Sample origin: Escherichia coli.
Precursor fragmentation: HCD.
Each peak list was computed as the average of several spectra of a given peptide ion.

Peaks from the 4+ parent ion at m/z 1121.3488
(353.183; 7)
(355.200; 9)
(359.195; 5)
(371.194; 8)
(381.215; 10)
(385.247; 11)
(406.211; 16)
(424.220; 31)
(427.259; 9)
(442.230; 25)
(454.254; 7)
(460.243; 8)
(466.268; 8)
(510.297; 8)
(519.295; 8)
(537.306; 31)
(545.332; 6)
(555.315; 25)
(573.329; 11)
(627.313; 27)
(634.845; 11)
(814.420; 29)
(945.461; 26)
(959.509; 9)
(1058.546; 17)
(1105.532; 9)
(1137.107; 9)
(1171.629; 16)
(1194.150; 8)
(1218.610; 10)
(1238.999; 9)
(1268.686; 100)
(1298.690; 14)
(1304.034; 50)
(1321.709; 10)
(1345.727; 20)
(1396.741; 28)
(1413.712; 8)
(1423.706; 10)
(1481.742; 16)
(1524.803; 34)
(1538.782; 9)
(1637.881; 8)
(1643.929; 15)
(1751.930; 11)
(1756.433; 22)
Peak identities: y4 454.25, y8 814.42, y9 +M 945.46, y10 +L 1058.55, y11 +L 1171.63, y12 +P 1268.69, y12++ 634.85, y13 +Q 1396.74, y14 +Q 1524.80, y15 +I 1637.88, y16 +N 1751.93, y27++ 1481.74, y32++ 1756.43, y36+++ 1304.03, b4 359.20, b5 +T 460.24, b6 +L 573.33, b5-H2O 442.23, a6 545.33, int(ELQ-H2O) 353.18, int(ELQ) 371.19
First choice: SLASTLPVTTPILLIHN(deam)GMGTIEELQNIQQPLLMGTTTHAAR
Posterior probability: 0.85
Other contenders: none of these (0.15)
Mods: deamidation on N17
Chemical formula: C196H329N53O62S2
Calculated monoisotopic mass: 4481.3662 Da
Explained intensity: 57%
Source protein: 2-dehydropantoate 2-reductase (panE, P0A9J4)
Taxon: Escherichia coli